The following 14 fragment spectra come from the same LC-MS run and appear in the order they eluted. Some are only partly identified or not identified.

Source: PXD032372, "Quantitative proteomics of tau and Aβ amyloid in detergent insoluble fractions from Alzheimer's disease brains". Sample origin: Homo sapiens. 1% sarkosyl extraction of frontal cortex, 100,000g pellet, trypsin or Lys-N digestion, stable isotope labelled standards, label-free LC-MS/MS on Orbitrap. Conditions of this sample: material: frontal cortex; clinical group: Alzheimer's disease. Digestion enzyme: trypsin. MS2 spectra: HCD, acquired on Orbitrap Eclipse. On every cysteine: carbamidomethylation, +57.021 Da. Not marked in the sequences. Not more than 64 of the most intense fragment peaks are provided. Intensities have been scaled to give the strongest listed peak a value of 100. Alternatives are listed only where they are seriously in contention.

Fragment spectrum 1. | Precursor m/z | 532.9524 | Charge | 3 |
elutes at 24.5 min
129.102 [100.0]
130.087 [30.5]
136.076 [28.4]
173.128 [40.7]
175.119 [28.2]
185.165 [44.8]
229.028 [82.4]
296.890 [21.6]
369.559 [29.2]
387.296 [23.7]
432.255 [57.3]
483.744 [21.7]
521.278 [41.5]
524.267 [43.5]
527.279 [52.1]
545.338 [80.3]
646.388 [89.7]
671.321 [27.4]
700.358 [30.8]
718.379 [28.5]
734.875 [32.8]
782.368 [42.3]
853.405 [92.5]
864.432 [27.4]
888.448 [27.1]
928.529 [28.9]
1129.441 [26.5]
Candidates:
#1 KSNQLENHTIVGTR (good)
Mods: none
Explained intensity: 31%
Backbone bonds with an ion: 6 of 13
Species: Homo sapiens
Residues whose order the peaks leave open: S2-E6, N7-H8, V11-T13
Ions assigned: 175.12 -> y1 | 432.26 -> y4 | 527.28 -> parent-NH3 3+ | 545.34 -> y5 | 646.39 -> y6 | 700.36 -> b6 | 734.88 -> y13 2+

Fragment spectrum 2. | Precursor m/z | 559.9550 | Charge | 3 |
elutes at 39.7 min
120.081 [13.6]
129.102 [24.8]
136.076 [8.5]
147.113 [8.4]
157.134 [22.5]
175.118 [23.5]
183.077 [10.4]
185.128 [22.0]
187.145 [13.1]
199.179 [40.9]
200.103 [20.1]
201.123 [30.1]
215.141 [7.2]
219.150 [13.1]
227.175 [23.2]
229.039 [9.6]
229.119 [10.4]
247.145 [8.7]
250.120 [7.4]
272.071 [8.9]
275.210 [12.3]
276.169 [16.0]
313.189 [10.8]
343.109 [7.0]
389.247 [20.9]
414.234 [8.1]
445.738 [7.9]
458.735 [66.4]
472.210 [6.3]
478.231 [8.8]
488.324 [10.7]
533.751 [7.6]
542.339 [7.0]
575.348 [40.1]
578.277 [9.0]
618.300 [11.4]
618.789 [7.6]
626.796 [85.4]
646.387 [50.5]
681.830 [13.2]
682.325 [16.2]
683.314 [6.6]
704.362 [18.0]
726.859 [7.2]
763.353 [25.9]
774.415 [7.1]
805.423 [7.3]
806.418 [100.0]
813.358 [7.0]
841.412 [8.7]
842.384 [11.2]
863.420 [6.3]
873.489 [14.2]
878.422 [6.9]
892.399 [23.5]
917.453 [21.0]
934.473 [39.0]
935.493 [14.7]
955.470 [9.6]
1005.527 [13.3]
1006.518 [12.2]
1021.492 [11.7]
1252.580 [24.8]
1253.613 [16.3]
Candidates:
#1 LLAQPAENHEELSAR (firm)
Mods: none
Explained intensity: 21%
Backbone bonds with an ion: 7 of 14
Species: Homo sapiens
Residues whose order the peaks leave open: A3-Q4, A6-E7, E10-A14
Ions assigned: 175.12 -> y1 | 199.18 -> a2 | 227.18 -> b2 | 478.23 -> y8 2+ | 533.75 -> y9-H2O 2+ | 578.28 -> y10 2+ | 626.80 -> y11 2+ | 704.36 -> y6 | 841.41 -> y7 | 1252.58 -> y11
Probably co-isolated: LAQCASVTIR/2 at m/z 559.80, with 185.13 -> b2 | 313.19 -> b3 | 389.25 -> y3 | 575.35 -> y5 | 646.39 -> y6 | 806.42 -> y7 | 934.47 -> y8

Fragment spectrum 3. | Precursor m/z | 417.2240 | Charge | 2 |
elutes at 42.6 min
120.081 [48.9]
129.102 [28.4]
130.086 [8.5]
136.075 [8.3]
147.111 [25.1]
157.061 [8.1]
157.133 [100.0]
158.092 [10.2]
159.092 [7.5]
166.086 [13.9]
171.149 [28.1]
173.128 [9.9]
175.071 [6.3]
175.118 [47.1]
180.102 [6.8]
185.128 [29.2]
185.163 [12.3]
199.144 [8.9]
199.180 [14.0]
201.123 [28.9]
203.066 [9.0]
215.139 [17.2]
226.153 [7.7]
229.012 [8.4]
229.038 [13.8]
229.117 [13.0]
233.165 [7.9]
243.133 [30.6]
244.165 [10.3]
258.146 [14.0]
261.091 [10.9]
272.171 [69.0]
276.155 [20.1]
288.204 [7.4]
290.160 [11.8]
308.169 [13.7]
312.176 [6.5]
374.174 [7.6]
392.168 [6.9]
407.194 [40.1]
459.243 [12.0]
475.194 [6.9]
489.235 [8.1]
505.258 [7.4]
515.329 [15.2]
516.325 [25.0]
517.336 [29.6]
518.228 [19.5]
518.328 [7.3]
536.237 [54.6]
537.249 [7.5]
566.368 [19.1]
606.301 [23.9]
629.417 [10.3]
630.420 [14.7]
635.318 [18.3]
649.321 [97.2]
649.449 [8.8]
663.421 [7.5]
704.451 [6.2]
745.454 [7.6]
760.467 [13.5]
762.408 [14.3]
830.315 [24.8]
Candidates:
#1 ALIEMEK (firm)
Mods: none
Explained intensity: 37%
Backbone bonds with an ion: 6 of 6
Species: Homo sapiens
Residues whose order the peaks leave open: none
Ions assigned: 129.10 -> y1-H2O | 130.09 -> y1-NH3 | 147.11 -> y1 | 157.13 -> a2 | 185.13 -> b2 | 258.15 -> y2-H2O | 276.16 -> y2 | 374.17 -> internal IEM | 407.19 -> y3 | 518.23 -> y4-H2O | 536.24 -> y4 | 649.32 -> y5 | 762.41 -> y6

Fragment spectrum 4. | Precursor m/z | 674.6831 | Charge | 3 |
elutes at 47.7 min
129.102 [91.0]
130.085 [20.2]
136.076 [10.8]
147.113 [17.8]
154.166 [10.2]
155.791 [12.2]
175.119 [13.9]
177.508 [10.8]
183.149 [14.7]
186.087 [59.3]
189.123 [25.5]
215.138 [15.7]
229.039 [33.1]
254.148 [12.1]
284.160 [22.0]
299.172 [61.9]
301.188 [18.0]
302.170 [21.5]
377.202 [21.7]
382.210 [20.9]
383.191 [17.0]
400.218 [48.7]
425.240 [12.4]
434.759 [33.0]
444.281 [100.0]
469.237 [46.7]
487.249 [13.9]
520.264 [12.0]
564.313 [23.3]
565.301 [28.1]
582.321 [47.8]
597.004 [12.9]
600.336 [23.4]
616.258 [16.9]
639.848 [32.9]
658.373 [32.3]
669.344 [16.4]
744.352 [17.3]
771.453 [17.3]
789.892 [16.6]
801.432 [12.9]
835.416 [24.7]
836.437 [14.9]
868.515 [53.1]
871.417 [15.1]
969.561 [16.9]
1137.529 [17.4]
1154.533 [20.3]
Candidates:
#1 DDKQEKPPDTPIVDPTVK (good)
Mods: none
Explained intensity: 43%
Backbone bonds with an ion: 8 of 17
Species: Homo sapiens
Residues whose order the peaks leave open: D1-E5, P7-D9, V13-D14, P15-V17
Ions assigned: 129.10 -> y1-H2O | 130.09 -> y1-NH3 | 147.11 -> y1 | 425.24 -> internal PIVD | 434.76 -> y8 2+ | 444.28 -> y4 | 582.32 -> y11-H2O 2+ | 616.26 -> b5 | 639.85 -> y12 2+ | 658.37 -> y6 | 744.35 -> b6 | 771.45 -> y7 | 789.89 -> b14 2+ | 868.52 -> y8 | 969.56 -> y9 | 1154.53 -> b10

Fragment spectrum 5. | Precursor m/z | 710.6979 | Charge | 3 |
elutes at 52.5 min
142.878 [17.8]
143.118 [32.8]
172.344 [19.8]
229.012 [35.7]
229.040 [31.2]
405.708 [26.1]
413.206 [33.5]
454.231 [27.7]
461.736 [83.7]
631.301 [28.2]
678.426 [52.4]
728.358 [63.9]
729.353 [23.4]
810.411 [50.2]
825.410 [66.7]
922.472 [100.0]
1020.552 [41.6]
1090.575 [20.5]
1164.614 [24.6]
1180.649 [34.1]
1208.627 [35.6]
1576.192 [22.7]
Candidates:
#1 RPELQEGPLSTPPPPGDTGGK (good)
Mods: none
Explained intensity: 64%
Backbone bonds with an ion: 7 of 20
Species: Homo sapiens
Residues whose order the peaks leave open: R1-G7, S10-T11, P15-K21
Ions assigned: 405.71 -> b7 2+ | 413.21 -> y9 2+ | 454.23 -> b8 2+ | 461.74 -> y10 2+ | 631.30 -> y7 | 728.36 -> y8 | 810.41 -> b7 | 825.41 -> y9 | 922.47 -> y10 | 1020.55 -> b9 | 1208.63 -> b11

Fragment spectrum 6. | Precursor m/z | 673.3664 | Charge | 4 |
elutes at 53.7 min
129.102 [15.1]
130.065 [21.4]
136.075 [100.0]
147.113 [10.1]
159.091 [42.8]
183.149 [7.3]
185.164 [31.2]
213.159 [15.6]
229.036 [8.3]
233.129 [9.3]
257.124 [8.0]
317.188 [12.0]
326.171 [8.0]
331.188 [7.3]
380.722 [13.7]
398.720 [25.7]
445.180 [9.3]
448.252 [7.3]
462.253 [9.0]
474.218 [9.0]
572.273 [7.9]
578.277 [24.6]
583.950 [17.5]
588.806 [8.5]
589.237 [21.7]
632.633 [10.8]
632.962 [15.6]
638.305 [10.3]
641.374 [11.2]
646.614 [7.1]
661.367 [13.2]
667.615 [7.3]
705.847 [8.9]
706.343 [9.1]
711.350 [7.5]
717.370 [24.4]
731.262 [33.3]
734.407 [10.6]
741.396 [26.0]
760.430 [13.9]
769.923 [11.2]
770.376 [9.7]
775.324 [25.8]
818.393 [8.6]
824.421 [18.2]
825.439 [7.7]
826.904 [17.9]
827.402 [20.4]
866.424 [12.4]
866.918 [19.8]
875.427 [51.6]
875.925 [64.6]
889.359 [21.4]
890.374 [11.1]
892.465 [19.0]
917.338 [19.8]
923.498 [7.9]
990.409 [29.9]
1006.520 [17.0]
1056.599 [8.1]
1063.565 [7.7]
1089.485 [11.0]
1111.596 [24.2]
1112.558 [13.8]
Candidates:
#1 VIAGQPLDINMAGEPKPYRPKPGNK (good)
Mods: none
Explained intensity: 28%
Backbone bonds with an ion: 9 of 24
Species: Homo sapiens
Residues whose order the peaks leave open: V1-I2, A3-Q5, P6-L7, D8-I9, N10-M11, G13-E14, P15-K16, P17-N24
Ions assigned: 129.10 -> y1-H2O | 136.08 -> imm. Y | 147.11 -> y1 | 185.16 -> a2 | 213.16 -> b2 | 257.12 -> internal AGQ | 326.17 -> internal PLD | 641.37 -> y11 2+ | 734.41 -> y13 2+ | 741.40 -> y20 3+ | 769.92 -> y14 2+ | 892.47 -> y16 2+ | 1006.52 -> y18 2+ | 1056.60 -> y9 | 1111.60 -> y20 2+

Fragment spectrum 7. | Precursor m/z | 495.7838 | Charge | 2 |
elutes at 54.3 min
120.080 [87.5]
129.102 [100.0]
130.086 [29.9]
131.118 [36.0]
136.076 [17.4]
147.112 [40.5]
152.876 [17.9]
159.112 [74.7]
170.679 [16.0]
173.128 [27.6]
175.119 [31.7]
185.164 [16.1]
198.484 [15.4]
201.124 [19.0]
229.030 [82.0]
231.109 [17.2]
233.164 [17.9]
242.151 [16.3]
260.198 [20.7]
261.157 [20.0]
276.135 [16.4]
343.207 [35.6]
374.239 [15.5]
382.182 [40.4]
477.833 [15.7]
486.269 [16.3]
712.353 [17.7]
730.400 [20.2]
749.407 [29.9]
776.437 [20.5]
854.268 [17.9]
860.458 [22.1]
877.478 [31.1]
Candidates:
#1 LQEFVLNK (fair)
Ions assigned: 120.08 -> imm. F | 129.10 -> y1-H2O | 130.09 -> y1-NH3 | 147.11 -> y1 | 242.15 -> b2 | 261.16 -> y2 | 374.24 -> y3 | 730.40 -> b6 | 749.41 -> y6 | 860.46 -> y7-NH3 | 877.48 -> y7

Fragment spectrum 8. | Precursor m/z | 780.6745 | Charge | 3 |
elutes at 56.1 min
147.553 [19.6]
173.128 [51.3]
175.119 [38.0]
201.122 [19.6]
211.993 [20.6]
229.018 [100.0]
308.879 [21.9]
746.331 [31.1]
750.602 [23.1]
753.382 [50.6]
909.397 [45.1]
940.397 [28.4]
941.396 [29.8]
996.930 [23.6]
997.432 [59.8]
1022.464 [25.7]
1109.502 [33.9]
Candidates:
#1 SLM[Oxidation]LENTECHSIYEESPER (good)
Mods: oxidation on M3
Explained intensity: 48%
Backbone bonds with an ion: 8 of 18
Species: Homo sapiens
Residues whose order the peaks leave open: S1-L2, E5-H10, E14-E18
Ions assigned: 173.13 -> a2 | 175.12 -> y1 | 201.12 -> b2 | 746.33 -> y6 | 909.40 -> y7 | 940.40 -> y15 2+ | 996.93 -> y16 2+ | 1022.46 -> y8 | 1109.50 -> y9

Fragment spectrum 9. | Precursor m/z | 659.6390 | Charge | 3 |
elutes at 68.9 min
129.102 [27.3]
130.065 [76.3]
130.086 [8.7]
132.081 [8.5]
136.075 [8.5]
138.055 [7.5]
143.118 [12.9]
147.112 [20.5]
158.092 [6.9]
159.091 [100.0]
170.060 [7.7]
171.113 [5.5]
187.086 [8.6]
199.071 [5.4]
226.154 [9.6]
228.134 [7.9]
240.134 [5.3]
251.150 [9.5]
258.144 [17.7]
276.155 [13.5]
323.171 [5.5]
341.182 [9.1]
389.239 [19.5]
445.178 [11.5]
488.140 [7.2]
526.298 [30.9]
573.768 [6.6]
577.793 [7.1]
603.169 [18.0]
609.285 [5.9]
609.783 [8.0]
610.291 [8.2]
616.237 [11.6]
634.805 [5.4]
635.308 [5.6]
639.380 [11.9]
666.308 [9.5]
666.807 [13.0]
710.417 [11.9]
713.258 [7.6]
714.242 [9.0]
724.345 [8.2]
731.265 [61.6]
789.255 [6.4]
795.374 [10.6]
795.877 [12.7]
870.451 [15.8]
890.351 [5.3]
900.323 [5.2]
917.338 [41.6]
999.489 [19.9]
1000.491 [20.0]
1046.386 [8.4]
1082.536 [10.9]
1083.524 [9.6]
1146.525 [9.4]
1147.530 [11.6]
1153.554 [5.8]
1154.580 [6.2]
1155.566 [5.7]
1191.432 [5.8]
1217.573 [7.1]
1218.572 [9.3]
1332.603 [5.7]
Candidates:
#1 CDRNYWYFTPANLEK (tentative)
Ions assigned: 129.10 -> y1-H2O | 130.09 -> y1-NH3 | 136.08 -> imm. Y | 147.11 -> y1 | 159.09 -> imm. W | 258.14 -> y2-H2O | 276.16 -> y2 | 389.24 -> y3 | 1082.54 -> y9
Probably co-isolated: KPDCDDWESGLNAM[Oxidation]ECALHLEK/4 at m/z 659.28, with 226.15 -> b2 | 341.18 -> b3 | 526.30 -> y4 | 616.24 -> b5 | 639.38 -> y5 | 710.42 -> y6 | 731.27 -> b6 | 870.45 -> y7 | 999.49 -> y8 | 1046.39 -> b8 | 1146.53 -> y9 | 1217.57 -> y10

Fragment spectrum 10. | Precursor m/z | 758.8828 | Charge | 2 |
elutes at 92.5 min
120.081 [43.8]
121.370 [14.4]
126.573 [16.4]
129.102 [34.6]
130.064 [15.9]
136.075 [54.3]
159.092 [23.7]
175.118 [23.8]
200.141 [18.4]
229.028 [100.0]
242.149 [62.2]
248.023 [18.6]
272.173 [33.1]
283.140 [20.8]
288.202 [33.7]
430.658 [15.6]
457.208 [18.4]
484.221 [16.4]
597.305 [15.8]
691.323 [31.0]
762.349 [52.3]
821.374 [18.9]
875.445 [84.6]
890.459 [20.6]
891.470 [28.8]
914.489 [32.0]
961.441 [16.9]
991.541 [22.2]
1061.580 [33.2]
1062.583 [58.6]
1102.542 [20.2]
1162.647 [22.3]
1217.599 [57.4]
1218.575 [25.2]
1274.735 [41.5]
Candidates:
#1 WLDNILACQDLR (good)
Mods: only the fixed ones
Explained intensity: 30%
Backbone bonds with an ion: 6 of 11
Species: Homo sapiens
Residues whose order the peaks leave open: W1-L2, D3-I5, C8-D10
Ions assigned: 159.09 -> imm. W | 175.12 -> y1 | 272.17 -> a2 | 288.20 -> y2 | 691.32 -> y5 | 762.35 -> y6 | 875.45 -> y7 | 1217.60 -> y10

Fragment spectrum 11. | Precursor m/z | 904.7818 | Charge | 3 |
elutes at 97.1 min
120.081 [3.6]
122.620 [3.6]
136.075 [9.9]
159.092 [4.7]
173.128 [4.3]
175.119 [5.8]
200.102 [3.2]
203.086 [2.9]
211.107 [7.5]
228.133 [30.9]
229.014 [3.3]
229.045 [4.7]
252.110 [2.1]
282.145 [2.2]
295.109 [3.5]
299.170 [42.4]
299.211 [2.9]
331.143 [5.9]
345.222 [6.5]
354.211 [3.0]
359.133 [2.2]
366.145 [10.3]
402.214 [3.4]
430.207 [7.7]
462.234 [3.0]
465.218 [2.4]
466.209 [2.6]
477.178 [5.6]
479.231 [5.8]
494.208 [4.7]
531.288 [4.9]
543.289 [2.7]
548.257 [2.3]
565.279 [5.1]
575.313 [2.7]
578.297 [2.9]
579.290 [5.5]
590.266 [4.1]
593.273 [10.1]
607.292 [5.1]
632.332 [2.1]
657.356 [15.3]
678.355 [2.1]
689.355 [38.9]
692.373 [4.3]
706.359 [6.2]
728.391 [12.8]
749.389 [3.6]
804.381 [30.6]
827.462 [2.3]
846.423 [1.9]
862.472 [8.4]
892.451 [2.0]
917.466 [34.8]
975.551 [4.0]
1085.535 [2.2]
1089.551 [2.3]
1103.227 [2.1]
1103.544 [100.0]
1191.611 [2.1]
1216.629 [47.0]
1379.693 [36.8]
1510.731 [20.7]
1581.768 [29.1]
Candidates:
#1 HNVEVLGILSDDTETDFVAPGENLK (good)
Mods: none
Explained intensity: 10%
Backbone bonds with an ion: 10 of 24
Species: Homo sapiens
Residues whose order the peaks leave open: H1-N2, V3-V5, S10-T15, D16-F17, P20-K25
Ions assigned: 120.08 -> imm. F | 252.11 -> b2 | 579.29 -> b5 | 657.36 -> y6 | 692.37 -> b6 | 728.39 -> y7 | 749.39 -> b7 | 827.46 -> y8 | 862.47 -> b8 | 975.55 -> b9 | 1089.55 -> y10
Probably co-isolated: VQAMYIWIDGTGEGLR/2 at m/z 904.95, with 175.12 -> y1 | 228.13 -> b2 | 299.17 -> b3 | 345.22 -> y3 | 531.29 -> y5 | 593.27 -> b5 | 632.33 -> y6 | 689.36 -> y7 | 706.36 -> b6 | 804.38 -> y8 | 917.47 -> y9 | 1103.54 -> y10 | 1216.63 -> y11 | 1379.69 -> y12 | 1510.73 -> y13 | 1581.77 -> y14

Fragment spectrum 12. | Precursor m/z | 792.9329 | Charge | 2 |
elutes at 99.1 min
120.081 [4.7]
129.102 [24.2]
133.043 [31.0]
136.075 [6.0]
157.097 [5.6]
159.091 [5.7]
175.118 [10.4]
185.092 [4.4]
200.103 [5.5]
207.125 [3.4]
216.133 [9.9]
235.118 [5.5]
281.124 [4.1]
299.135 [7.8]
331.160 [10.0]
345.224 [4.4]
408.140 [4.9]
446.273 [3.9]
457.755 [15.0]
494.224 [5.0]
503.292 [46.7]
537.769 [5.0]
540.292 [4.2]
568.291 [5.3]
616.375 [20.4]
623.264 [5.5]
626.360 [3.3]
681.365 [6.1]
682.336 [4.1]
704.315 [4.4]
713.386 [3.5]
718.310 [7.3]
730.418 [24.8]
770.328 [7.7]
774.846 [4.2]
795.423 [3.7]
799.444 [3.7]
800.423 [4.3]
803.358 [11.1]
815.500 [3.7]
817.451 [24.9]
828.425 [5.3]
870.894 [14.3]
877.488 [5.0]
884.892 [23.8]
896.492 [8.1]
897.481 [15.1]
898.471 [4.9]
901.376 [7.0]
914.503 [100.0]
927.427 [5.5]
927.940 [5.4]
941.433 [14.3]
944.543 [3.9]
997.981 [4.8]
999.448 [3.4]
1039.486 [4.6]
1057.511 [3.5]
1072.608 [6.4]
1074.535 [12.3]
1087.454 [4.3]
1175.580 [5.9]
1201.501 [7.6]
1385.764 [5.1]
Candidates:
#1 AQAELQELLTIAER (good)
Mods: none
Explained intensity: 5%
Backbone bonds with an ion: 5 of 13
Species: Homo sapiens
Residues whose order the peaks leave open: A1-Q2, A3-L5, L8-E13
Ions assigned: 175.12 -> y1 | 200.10 -> b2 | 815.50 -> y7 | 944.54 -> y8 | 1072.61 -> y9 | 1385.76 -> y12
Probably co-isolated: SKDYEFMWNPHLGYILTCPSNLGTGLR/4 at m/z 793.13, with 216.13 -> b2 | 331.16 -> b3 | 345.22 -> y3 | 446.27 -> y4 | 494.22 -> b4 | 503.29 -> y5 | 616.38 -> y6 | 623.26 -> b5 | 730.42 -> y7 | 817.45 -> y8 | 901.38 -> b7 | 914.50 -> y9 | 1074.54 -> y10 | 1087.45 -> b8 | 1175.58 -> y11 | 1201.50 -> b9

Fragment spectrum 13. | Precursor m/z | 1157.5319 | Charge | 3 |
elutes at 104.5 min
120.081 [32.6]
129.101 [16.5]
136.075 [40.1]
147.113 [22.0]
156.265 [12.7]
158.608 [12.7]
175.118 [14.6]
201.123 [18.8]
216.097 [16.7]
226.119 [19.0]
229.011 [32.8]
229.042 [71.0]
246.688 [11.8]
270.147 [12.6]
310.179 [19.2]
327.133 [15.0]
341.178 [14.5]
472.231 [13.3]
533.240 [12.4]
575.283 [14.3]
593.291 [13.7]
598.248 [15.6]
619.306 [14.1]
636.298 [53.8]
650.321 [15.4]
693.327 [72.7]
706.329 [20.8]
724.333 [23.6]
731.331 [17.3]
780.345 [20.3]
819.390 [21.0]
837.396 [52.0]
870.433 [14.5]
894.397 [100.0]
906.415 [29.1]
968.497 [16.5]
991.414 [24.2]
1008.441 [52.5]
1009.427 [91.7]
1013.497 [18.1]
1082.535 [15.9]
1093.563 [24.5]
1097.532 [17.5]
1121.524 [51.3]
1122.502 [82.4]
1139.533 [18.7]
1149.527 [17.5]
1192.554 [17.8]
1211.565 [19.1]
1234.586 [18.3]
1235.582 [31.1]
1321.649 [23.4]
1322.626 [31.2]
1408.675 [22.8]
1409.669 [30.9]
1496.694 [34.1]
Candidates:
#1 LAYSSAMLSSAESSLDFSQSSSLLNGGSGPGGDYK (good)
Mods: none
Explained intensity: 48%
Backbone bonds with an ion: 15 of 34
Species: Homo sapiens
Residues whose order the peaks leave open: L1-A6, L8-A11, S13-S20, P30-D33
Ions assigned: 120.08 -> imm. F | 129.10 -> y1-H2O | 136.08 -> imm. Y | 147.11 -> y1 | 201.12 -> internal LS | 216.10 -> internal SQ | 310.18 -> y2 | 327.13 -> internal PGGD | 575.28 -> b6-H2O | 593.29 -> b6 | 636.30 -> y6 | 693.33 -> y7 | 706.33 -> b7-H2O | 724.33 -> b7 | 780.35 -> y8 | 894.40 -> y10 | 991.41 -> y11-NH3 | 1008.44 -> y11 | 1082.54 -> b11 | 1121.52 -> y12 | 1211.57 -> b12 | 1234.59 -> y13 | 1321.65 -> y14 | 1408.68 -> y15 | 1409.67 -> y15 isotope

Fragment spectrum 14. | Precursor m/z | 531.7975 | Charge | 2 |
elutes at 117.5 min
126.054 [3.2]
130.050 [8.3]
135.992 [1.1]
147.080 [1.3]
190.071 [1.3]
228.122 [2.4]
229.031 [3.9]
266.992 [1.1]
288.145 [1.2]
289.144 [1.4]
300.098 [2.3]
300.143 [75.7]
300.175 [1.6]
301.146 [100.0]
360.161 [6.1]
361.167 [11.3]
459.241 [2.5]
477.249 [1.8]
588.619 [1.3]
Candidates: not identified